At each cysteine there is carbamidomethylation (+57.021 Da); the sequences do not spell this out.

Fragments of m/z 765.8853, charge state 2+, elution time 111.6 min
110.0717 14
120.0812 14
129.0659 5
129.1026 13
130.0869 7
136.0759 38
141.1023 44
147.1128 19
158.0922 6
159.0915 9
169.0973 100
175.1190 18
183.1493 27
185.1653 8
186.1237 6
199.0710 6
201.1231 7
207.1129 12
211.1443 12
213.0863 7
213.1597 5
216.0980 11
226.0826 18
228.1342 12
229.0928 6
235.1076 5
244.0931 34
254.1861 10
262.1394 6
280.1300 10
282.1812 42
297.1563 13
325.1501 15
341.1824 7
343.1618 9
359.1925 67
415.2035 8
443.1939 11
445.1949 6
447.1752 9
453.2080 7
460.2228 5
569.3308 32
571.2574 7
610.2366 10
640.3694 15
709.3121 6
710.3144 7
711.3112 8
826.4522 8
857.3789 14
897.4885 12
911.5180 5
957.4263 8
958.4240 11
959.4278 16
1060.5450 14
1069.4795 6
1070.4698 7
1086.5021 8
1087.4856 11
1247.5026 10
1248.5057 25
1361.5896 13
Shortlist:
1. ENVQYAWAPLPDK (99%)
Formula: C71H103N17O21
Calculated monoisotopic mass: 1529.7514 Da
Precursor mass error: +3.0 ppm
Cleavages seen: 10 of 12
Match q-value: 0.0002
Protein's organism: Caenorhabditis elegans
Observed mass: 1529.756 Da
Residues the ladder does not order: E1-N2, P9-L10
Identified fragments:
m/z 147.11: y1
m/z 262.14: y2
m/z 359.19: y3
m/z 569.33: y5
m/z 640.37: y6
m/z 826.45: y7
m/z 897.49: y8
m/z 1060.55: y9
m/z 244.09: b2
m/z 343.16: b3
m/z 129.10: y1-H2O
m/z 130.09: y1-NH3
m/z 341.18: y3-H2O
m/z 226.08: b2-H2O
m/z 325.15: b3-H2O
m/z 453.21: b4-H2O
m/z 216.10: a2
m/z 282.18: int APL
m/z 136.08: immonium Y
m/z 159.09: immonium W

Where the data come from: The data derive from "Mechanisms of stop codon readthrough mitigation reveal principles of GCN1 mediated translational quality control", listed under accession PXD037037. Organisms in this study: Caenorhabditis elegans and Homo sapiens. The sample was digested using trypsin. Setup: Q Exactive HF, HCD.